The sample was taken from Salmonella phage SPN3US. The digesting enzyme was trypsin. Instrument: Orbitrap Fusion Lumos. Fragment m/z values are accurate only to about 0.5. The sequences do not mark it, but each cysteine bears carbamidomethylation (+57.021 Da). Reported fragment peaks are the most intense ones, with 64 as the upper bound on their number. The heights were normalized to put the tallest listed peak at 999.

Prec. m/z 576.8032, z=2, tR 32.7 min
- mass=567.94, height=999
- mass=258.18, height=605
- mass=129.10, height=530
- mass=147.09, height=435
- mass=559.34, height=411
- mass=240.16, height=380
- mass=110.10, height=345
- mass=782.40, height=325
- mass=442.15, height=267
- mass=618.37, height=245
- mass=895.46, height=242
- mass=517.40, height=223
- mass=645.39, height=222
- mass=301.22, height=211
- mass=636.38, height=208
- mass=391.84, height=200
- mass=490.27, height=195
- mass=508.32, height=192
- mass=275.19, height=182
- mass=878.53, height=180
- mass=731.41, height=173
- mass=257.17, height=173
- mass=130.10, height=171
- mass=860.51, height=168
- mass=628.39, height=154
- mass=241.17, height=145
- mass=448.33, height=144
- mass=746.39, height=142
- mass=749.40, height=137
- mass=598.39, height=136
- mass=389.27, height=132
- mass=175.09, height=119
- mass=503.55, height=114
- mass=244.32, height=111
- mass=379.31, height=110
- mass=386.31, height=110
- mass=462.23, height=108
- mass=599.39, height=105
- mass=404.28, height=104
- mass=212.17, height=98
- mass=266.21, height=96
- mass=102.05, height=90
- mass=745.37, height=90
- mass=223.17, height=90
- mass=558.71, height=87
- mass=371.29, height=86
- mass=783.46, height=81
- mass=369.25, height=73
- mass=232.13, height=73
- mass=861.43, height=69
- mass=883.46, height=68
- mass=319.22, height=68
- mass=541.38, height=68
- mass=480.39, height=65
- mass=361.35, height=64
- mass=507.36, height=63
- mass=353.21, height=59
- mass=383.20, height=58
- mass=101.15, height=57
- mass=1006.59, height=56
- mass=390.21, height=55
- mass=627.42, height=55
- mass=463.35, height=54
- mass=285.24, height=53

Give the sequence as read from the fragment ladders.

Precursor neutral mass is 1151.592 Da (m/z 576.8032, charge state 2+).

y-ion ladder, read starting at the C-terminus, from H2O plus a proton (19.018):
y1 147.09: +128.07 = K/Q
y2 275.19: +128.10 = K/Q
y3 404.28: +129.09 = E
y4 517.40: +113.12 = L/I
y5 645.39: +127.99 = K/Q
y6 782.40: +137.01 = H
y7 895.46: +113.06 = L/I
From: last y ion; to: whole peptide (MH+); difference: 257.14 = perhaps A + W, or C(+57.02) + P, or E + K/Q, or R + T (order unknown)

b series read N-terminus first; origin at a proton (1.007):
b2 258.18: +257.17 = perhaps A + W, or C(+57.02) + P, or E + K/Q, or R + T (order unknown)
b3 371.29: +113.11 = L/I
b4 508.32: +137.03 = H
b5 636.38: +128.06 = K/Q
b6 749.40: +113.02 = L/I
b7 878.53: +129.13 = E
From the last b ion to the whole peptide (MH+ - H2O): 256.06 = a gap consistent with K/Q + K/Q

The steps fix [257.17]LH(K/Q)LE(K/Q)(K/Q), where a mass stands for residues that they leave open. Mass does not tell L from I, so L stands for either.

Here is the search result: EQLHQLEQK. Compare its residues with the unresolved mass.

The gap of 257.17 is EQ, calculated 257.101.
Peptide mass: 1151.593 Da (calculated).

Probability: 99%
Assigned peaks:
- a1, 102.05
- imm. H, 110.10
- y1-H2O, 129.10
- y1, 147.09
- b2-H2O, 240.16
- y2-H2O, 257.17
- b2, 258.18
- y2, 275.19
- b3-H2O, 353.21
- b3, 371.29
- y6^2, 391.84
- y3, 404.28
- y7^2, 448.33
- a4, 480.39
- b4-H2O, 490.27
- b4, 508.32
- y4, 517.40
- parent-H2O^2, 567.94
- b5-H2O, 618.37
- y5-H2O, 627.42
- y5-NH3, 628.39
- b5, 636.38
- y5, 645.39
- b6-H2O, 731.41
- b6, 749.40
- y6, 782.40
- y6+i, 783.46
- b7-H2O, 860.51
- b7, 878.53
- y7, 895.46